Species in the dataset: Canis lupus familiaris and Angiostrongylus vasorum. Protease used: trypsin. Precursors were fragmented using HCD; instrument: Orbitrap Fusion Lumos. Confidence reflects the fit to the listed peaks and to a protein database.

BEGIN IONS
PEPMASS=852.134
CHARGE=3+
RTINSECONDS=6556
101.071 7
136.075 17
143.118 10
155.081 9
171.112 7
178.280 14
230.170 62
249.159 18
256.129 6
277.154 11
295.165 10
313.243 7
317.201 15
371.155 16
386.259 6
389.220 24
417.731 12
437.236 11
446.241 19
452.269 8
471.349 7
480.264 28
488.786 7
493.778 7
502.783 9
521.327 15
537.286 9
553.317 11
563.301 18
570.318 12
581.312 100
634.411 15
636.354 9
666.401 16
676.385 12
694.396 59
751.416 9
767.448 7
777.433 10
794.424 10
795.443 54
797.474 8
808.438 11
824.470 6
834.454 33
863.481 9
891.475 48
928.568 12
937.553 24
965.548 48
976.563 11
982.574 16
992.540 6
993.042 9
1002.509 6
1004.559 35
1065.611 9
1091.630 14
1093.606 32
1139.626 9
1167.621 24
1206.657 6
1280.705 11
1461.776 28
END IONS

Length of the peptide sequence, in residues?
Peptide length = 18 residues.

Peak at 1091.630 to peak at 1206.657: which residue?
It works out to 115.027, which fits aspartate (D) (residue mass 115.027).

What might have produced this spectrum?
[+229.1629]-SYTITGLQPGTDYK[+229.1629]IYLY, 99%

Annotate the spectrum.
immonium Q = 101.071, immonium Y = 136.075, internal-GL-CO = 143.118, internal-PG = 155.081, internal-GL = 171.112, tag ion = 230.170, internal-PGT = 256.129, y2-H2O = 277.154, y2 = 295.165, b1 = 317.201, internal-PGTD = 371.155, a2 = 452.269, internal-K[+229.1629]I = 471.349, b2 = 480.264, internal-YK[+229.1629] = 521.327, a3 = 553.317, b3-H2O = 563.301, b3 = 581.312, internal-YK[+229.1629]I = 634.411, internal-DYK[+229.1629] = 636.354, a4 = 666.401, b4-H2O = 676.385, b4 = 694.396, a5 = 767.448, b5-H2O = 777.433, b5 = 795.443, internal-YK[+229.1629]IY = 797.474, b6-H2O = 834.454, internal-PGTDYK[+229.1629] = 891.475, y5 = 928.568, a7 = 937.553, b7 = 965.548, b14++ = 992.540, b14++ 13C = 993.042, a8 = 1065.611, y6 = 1091.630, b8 = 1093.606, y7 = 1206.657, y10 = 1461.776

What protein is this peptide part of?
Fibronectin (FN1, Q28275, Canis lupus), residues 1816 to 1833 (other genes whose proteins hold it: 2).

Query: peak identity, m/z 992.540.
m/z 992.540 is identified as b14++, representing the first 14 residues (SYTITGLQPGTDYK), charge 2+.

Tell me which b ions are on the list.
b1, b2, b3, b4, b5, b7, b8 and b14.

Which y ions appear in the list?
y2, y5, y6, y7 and y10.